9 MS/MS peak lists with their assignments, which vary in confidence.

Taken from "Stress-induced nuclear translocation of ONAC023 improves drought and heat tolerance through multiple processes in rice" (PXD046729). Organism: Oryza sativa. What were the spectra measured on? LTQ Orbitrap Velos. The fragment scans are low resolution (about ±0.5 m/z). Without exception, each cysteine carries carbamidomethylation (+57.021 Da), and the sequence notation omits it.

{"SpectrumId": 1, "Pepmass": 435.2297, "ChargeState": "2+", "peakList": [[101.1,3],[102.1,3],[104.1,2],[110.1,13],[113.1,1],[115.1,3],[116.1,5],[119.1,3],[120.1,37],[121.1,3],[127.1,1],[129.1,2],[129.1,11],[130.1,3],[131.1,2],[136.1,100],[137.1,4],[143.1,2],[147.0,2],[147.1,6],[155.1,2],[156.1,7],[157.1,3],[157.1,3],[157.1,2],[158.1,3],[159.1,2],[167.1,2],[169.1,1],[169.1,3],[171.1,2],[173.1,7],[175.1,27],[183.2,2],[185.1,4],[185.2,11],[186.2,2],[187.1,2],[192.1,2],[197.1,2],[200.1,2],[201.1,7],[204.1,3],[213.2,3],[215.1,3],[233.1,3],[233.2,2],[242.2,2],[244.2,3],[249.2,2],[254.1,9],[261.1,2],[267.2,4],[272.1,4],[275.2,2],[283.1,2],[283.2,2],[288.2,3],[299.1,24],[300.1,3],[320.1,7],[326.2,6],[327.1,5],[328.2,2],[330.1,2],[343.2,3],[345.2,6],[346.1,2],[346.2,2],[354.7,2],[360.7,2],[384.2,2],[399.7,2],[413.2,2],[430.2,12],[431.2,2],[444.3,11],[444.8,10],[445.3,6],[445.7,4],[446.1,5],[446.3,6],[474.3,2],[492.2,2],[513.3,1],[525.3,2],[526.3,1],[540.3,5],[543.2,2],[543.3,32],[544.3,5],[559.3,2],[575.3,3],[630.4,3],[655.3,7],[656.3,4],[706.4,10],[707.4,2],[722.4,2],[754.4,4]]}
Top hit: no confident match

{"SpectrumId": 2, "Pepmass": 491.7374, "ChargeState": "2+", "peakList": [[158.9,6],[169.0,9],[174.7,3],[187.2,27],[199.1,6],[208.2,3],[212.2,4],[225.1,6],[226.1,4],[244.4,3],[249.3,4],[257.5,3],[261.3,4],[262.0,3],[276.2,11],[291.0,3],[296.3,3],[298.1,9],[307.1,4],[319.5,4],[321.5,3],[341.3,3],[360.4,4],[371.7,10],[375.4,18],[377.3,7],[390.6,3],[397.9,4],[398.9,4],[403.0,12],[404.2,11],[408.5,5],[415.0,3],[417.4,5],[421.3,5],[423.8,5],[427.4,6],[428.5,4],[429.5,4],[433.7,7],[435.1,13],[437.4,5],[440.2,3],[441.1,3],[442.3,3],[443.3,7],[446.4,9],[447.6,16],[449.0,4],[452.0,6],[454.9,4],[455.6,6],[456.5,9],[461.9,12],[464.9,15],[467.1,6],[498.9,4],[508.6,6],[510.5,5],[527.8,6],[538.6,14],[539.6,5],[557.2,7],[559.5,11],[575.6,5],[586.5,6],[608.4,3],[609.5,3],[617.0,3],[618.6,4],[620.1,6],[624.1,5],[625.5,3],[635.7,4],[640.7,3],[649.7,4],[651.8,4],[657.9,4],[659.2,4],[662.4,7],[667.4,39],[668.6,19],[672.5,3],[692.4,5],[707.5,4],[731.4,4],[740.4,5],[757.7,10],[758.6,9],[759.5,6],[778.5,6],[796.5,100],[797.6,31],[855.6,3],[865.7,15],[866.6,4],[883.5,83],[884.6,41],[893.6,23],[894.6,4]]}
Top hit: VSKGAPS[Phospho]EK
Probability: 0.85
Precursor mass error: +7.1 ppm
Share of listed intensity explained: 35%
What each peak is: 276.2 y2 +EK | 796.5 y7 | 883.5 y8 +S | 187.2 b2 +VS | 707.5 b7 | 169.0 b2-H2O | 298.1 b3-NH3 | 797.6 y7 M+1 | 884.6 y8 M+1

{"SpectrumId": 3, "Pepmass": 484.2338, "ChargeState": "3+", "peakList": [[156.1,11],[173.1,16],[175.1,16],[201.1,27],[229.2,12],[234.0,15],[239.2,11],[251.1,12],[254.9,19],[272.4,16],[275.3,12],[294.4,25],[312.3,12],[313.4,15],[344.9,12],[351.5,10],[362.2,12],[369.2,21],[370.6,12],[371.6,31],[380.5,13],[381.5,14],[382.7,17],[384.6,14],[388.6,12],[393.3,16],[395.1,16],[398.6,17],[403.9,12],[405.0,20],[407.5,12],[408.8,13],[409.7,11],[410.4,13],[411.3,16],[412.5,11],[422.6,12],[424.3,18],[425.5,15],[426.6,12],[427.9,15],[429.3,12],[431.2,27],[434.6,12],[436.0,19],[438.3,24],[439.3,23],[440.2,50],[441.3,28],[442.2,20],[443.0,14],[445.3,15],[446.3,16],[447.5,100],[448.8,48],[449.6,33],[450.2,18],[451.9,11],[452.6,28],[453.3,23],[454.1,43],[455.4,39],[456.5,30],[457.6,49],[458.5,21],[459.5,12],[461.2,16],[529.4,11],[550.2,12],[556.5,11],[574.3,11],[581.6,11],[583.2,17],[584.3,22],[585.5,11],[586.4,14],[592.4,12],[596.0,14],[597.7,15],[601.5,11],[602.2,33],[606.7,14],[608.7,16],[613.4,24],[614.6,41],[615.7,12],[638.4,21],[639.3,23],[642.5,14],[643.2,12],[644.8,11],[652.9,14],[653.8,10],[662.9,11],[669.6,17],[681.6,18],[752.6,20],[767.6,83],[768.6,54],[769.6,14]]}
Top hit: S[Phospho]TTSVGALRGEHR
Probability: 0.45
Alternatives: ST[Phospho]TSVGALRGEHR 0.20; STTS[Phospho]VGALRGEHR 0.15; STT[Phospho]SVGALRGEHR 0.15
What each peak is for the leading candidate: 312.3 y2 +HR | 767.6 y6 | 384.6 y6^2 | 556.5 b5 | 613.4 b6 +G

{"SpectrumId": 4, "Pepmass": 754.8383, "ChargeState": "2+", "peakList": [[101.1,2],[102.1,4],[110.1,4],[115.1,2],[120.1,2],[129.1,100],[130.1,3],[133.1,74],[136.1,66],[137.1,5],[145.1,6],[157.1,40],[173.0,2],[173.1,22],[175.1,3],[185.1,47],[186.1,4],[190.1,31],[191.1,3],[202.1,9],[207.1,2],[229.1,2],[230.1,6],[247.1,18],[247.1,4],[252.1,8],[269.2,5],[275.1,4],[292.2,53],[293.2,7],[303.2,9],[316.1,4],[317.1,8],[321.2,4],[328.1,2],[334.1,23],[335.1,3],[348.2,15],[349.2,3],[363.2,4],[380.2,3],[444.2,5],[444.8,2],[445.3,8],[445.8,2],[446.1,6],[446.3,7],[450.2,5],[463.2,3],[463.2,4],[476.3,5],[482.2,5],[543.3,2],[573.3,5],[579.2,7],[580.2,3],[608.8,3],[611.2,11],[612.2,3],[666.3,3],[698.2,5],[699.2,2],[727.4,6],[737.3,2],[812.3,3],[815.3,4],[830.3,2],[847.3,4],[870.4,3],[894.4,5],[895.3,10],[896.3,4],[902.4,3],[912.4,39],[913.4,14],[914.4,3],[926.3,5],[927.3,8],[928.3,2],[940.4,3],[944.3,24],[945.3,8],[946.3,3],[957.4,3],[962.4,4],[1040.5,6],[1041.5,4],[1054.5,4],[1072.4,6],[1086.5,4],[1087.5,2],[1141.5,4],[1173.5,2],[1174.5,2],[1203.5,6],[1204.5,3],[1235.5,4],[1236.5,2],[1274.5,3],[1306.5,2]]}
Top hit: RPT[Phospho]QPT[Phospho]T[Phospho]LPKK picked at isotope +2
Probability: 0.95
Share of listed intensity explained: 20%
What each peak is: 275.1 y2 +KK | 666.3 y5 +T[Phospho]LP | 334.1 y5^2 | 847.3 y6 +T[Phospho] | 944.3 y7 +P | 1072.4 y8 +Q | 926.3 y7-H2O | 1054.5 y8-H2O | 1235.5 y9-H2O | 129.1 a1 or y1-H2O | 945.3 y7 M+1

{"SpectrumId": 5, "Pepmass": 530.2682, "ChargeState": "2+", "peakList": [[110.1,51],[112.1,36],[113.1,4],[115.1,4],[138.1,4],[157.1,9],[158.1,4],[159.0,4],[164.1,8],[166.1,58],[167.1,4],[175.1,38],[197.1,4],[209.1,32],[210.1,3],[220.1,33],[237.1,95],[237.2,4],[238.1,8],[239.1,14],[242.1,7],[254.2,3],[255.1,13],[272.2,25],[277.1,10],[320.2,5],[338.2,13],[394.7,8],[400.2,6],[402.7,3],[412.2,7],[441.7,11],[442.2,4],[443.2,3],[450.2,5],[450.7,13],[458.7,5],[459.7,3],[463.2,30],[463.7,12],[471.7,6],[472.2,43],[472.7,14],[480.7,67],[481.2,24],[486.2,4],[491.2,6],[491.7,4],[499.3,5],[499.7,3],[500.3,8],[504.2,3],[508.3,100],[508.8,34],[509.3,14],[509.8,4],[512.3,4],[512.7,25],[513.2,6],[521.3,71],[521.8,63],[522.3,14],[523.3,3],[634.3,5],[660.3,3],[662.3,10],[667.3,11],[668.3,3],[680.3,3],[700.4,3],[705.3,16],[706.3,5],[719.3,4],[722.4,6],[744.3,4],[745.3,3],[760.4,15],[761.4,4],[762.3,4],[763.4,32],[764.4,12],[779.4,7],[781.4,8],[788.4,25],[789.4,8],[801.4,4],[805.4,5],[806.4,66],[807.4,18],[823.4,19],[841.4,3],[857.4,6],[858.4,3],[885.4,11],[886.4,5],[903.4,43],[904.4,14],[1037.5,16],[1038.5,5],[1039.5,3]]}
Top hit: unassigned

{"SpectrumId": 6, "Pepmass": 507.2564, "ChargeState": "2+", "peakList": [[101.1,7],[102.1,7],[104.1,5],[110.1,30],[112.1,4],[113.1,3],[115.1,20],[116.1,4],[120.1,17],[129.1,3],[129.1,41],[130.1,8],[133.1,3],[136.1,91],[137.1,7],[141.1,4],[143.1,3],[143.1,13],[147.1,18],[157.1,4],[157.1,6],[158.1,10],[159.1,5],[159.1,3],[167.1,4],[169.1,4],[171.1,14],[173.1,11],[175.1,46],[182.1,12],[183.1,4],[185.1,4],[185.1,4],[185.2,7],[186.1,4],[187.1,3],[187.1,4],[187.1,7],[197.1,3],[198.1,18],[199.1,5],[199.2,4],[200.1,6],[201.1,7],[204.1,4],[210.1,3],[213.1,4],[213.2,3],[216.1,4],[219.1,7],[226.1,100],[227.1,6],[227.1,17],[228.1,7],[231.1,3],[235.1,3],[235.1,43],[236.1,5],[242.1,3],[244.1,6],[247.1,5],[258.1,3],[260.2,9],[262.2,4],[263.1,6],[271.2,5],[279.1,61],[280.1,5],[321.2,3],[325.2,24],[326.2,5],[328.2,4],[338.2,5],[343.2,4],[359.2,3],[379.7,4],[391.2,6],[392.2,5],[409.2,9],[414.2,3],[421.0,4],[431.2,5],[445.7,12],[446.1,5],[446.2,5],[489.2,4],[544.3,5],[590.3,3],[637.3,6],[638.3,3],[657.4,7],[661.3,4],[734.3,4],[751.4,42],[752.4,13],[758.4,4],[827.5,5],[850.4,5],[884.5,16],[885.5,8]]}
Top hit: unassigned

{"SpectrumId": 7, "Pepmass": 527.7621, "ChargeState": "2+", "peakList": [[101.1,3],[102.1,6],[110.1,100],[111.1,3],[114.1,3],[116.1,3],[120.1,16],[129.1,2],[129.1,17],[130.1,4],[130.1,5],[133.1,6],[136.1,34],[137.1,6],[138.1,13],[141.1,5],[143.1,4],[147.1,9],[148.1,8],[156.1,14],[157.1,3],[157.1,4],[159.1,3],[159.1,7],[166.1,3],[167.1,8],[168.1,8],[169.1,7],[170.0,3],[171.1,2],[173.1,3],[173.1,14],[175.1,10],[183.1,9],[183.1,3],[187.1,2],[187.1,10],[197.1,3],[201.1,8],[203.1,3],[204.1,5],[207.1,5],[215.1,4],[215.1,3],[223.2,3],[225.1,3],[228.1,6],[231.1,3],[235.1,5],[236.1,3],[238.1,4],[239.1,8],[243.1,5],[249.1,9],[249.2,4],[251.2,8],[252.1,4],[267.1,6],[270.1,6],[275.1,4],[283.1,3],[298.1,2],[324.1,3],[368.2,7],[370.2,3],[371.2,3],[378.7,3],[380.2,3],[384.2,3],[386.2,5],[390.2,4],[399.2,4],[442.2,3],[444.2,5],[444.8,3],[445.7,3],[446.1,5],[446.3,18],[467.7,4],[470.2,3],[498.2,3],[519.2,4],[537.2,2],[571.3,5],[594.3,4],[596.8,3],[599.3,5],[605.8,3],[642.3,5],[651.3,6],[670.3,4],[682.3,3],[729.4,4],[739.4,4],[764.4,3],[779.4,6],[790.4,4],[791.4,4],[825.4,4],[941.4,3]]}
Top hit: unidentified

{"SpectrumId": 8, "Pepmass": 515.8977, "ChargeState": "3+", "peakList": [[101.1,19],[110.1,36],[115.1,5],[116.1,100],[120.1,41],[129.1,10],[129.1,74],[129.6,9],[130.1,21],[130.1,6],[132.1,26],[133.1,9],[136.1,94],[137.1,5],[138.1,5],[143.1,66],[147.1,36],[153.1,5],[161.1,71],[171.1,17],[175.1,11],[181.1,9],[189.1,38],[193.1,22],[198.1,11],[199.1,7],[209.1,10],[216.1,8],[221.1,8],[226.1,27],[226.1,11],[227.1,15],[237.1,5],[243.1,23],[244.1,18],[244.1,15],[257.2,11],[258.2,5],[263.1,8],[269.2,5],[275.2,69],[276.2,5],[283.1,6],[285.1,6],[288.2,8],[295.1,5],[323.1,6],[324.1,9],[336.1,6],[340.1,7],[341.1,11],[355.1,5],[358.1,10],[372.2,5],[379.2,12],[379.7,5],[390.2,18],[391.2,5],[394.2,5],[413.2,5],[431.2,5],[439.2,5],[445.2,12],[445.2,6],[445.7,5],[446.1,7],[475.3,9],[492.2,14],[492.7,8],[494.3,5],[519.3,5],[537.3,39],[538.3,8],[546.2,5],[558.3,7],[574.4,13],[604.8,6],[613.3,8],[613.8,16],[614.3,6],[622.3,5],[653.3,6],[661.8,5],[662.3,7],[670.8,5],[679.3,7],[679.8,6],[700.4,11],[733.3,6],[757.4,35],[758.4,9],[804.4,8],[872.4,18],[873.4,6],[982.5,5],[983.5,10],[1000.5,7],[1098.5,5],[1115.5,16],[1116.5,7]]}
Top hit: HY[Phospho]T[Phospho]EAIRRNPK picked at isotope +1
Probability: 0.80
Alternatives: HT[Phospho]Y[Phospho]EAIRRNPK picked at isotope +1 0.15; HY[Phospho]T[Phospho]EAIRRN[Deamidated]PK 0.05
What each peak is for the leading candidate: 147.1 y1 +K | 358.1 y3 +NP | 983.5 y8 | 492.2 y8^2 | 129.1 y1-H2O | 226.1 y2-H2O | 340.1 y3-H2O | 341.1 y3-NH3 | 110.1 Imm-H

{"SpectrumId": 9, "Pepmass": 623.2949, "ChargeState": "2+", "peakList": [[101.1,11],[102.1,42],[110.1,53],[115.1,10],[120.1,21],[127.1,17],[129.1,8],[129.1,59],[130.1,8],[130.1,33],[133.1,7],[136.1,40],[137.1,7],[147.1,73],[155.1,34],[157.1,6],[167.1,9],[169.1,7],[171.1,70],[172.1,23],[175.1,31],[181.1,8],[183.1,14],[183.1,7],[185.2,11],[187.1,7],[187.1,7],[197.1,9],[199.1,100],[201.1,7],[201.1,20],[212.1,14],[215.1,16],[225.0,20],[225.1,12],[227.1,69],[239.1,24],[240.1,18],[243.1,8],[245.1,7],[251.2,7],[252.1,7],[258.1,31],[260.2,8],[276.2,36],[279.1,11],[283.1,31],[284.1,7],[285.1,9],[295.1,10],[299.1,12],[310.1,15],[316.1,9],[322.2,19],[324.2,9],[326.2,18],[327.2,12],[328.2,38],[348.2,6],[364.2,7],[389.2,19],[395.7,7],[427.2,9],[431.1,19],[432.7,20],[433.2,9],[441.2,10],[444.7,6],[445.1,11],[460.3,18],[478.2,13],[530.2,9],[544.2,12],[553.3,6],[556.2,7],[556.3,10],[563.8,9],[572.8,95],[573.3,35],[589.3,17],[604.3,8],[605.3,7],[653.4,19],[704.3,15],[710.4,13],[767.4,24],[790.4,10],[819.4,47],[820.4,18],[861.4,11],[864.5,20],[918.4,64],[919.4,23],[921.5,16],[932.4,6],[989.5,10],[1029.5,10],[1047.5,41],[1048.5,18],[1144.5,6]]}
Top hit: unassigned